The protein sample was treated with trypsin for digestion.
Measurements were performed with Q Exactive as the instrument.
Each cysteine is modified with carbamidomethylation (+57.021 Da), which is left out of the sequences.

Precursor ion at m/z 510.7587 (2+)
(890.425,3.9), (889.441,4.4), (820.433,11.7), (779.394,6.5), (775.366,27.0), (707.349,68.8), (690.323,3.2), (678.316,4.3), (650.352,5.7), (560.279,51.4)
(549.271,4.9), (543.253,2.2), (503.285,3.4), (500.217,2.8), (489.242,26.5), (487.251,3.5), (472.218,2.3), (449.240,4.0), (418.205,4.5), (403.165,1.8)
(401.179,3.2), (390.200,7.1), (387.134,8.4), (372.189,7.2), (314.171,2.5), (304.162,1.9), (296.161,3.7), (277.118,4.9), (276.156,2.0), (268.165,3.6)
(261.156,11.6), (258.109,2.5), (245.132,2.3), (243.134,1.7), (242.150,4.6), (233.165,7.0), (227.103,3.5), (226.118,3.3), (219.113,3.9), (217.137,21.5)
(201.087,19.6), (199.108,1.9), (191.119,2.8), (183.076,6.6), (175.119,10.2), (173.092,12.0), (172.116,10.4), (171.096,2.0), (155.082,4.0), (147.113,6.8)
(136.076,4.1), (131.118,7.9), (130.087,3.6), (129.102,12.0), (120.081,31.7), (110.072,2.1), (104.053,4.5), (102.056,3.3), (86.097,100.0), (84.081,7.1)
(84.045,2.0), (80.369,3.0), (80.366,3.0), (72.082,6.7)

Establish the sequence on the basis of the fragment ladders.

From precursor m/z 510.7587 and charge 2+, the neutral mass comes to 1019.503 Da.

y ions in order from the C-terminus, measured from water plus a proton (19.018):
y1 175.119: +156.101 = R
y2 304.162: +129.043 = E
y3 418.205: +114.043 = N
y4 489.242: +71.037 = A
y5 560.279: +71.037 = A
y6 707.349: +147.070 = F
y7 820.433: +113.084 = L/I
Remainder from the last y ion to MH+: 200.08 = a gap, perhaps A + E

b series read N-terminus first; origin at a proton (1.007):
b2 201.087: +200.080 = a gap, perhaps A + E
b3 314.171: +113.084 = L/I

From these steps alone: [200.080]LFAANER. I and L are not distinguished.

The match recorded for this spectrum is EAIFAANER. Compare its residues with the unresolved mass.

The gap of 200.080 is EA, calculated 200.080.
Whole peptide: calculated 1019.504 Da, measured 1019.503.

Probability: 99%
Labelled peaks:
imm(E-H2O): 84.045
imm(L/I): 86.097
a_1: 102.056
imm(F): 120.081
a_2: 173.092
y_1: 175.119
b_2-H2O: 183.076
FA-CO internal: 191.119
b_2: 201.087
FA internal: 219.113
b_3-H2O: 296.161
y_2: 304.162
b_3: 314.171
y_3-NH3: 401.179
y_3: 418.205
y_4-NH3: 472.218
y_4: 489.242
y_5-NH3: 543.253
y_5: 560.279
y_6-NH3: 690.323
y_6: 707.349
y_7: 820.433
Another precursor seems to contribute: IQEFIENK/2 at m/z 510.77, with y_1 147.113, b_2 242.150, y_2 261.156, y_3 390.200, y_4 503.285, y_5 650.352, y_6 779.394